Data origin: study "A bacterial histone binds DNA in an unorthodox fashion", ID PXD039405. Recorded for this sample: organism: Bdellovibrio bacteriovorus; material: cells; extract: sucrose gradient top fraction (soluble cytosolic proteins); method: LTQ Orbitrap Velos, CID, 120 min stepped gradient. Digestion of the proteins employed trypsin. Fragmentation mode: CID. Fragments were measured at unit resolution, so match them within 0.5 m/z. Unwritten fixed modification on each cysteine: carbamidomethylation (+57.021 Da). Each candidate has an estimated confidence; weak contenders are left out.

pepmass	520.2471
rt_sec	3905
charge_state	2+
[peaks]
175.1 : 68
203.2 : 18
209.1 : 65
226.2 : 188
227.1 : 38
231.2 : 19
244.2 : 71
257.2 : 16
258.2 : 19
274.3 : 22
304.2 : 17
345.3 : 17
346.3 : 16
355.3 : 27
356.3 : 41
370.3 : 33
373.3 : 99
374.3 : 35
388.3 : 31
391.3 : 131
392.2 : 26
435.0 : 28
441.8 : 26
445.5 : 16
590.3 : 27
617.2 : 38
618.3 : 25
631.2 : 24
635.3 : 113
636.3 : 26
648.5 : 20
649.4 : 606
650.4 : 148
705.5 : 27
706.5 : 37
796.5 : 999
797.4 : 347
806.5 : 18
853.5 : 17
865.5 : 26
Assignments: 175.1 [y1], 226.2 [b2-H2O], 244.2 [b2], 274.3 [y2], 373.3 [b3-H2O], 388.3 [y3-NH3], 391.3 [b3], 392.2 [b3 isotope], 617.2 [b5-H2O], 635.3 [b5], 636.3 [b5 isotope], 649.4 [y5], 650.4 [y5 isotope], 796.5 [y6], 797.4 [y6 isotope], 865.5 [b7]
Suggested sequence: DKFEDMVR - fairly confident, 95%
Modifications: none
Molecular formula: C44H70N12O15S
Matched intensity: 82%
Protein match: Zn-dependent protease (B9G79_13770, A0A1Z3NAS2)
Residues: 355-362